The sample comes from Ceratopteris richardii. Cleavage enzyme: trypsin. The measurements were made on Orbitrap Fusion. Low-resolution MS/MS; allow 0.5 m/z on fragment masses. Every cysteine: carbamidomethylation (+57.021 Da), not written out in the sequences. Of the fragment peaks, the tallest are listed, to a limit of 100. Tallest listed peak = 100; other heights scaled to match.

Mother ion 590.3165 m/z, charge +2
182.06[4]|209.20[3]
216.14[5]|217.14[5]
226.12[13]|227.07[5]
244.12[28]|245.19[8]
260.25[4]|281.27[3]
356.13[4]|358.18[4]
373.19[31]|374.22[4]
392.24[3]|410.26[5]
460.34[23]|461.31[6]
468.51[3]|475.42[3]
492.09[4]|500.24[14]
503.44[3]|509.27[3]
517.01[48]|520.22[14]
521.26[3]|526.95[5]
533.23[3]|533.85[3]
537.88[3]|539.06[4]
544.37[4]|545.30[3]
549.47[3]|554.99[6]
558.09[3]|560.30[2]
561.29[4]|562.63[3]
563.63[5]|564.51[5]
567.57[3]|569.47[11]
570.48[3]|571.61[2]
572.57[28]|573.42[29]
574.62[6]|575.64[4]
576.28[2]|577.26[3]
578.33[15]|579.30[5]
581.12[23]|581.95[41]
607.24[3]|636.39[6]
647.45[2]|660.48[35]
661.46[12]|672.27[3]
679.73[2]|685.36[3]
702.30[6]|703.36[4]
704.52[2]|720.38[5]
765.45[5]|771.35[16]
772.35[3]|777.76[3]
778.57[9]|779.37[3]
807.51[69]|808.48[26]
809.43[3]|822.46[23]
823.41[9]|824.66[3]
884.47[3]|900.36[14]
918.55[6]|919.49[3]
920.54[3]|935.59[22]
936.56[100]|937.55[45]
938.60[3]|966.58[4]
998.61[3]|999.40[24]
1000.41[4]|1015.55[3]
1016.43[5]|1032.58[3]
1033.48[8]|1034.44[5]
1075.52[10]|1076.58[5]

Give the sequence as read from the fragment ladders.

The 2+ precursor ion, m/z 590.3165, has neutral mass 1178.618 Da.

y series from the C-terminal end, starting value H2O + H+ (19.018):
y2 260.25: +241.23 = a gap that fits K/Q + L/I (order open)
y4 460.34: +200.09 = a gap that fits A + E, or L/I + S, or T + V (order open)
y5 573.42: +113.08 = L/I
y6 660.48: +87.06 = S
y7 807.51: +147.03 = F
y8 936.56: +129.05 = E
Step from the last y ion to MH+: 243.07 = a gap that fits D + K/Q, or E + N, or G + W, or R + S (order open)

In the b series, reading runs from the N-terminus and begins at a proton (1.007):
b2 244.12: +243.11 = a gap that fits D + K/Q, or E + N, or G + W, or R + S (order open)
b3 373.19: +129.07 = E
b4 520.22: +147.03 = F
b5 607.24: +87.02 = S
b6 720.38: +113.14 = L/I
b 1033.48: +313.10 = a stretch that the mass alone does not identify
From the last b ion to the whole peptide (MH+ - H2O): 128.14 = K/Q

Given the precursor mass, the b ion at 1033.48 and the y ion at 260.25 break bonds that are 113.10 apart: L/I

Result: {243.11}EFSL{200.09}L(K/Q), incomplete where a mass is shown. L = Leu or Ile.

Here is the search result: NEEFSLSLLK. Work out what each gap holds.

Gap 243.11 -> NE (243.086)
Gap 200.09 -> SL (200.116)
The peptide's calculated mass is 1178.618 Da.

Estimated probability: 99%
Marked peaks: 216.14 (a2), 226.12 (b2-H2O), 244.12 (b2), 260.25 (y2), 356.13 (b3-NH3), 373.19 (b3), 374.22 (b3 13C), 460.34 (y4), 461.31 (y4 13C), 520.22 (b4), 521.26 (b4 13C), 573.42 (y5), 581.12 (parent-H2O++), 607.24 (b5), 660.48 (y6), 661.46 (y6 13C), 702.30 (b6-H2O), 720.38 (b6), 807.51 (y7), 808.48 (y7 13C), 918.55 (y8-H2O), 936.56 (y8), 937.55 (y8 13C), 1015.55 (b9-H2O), 1033.48 (b9), 1034.44 (b9 13C)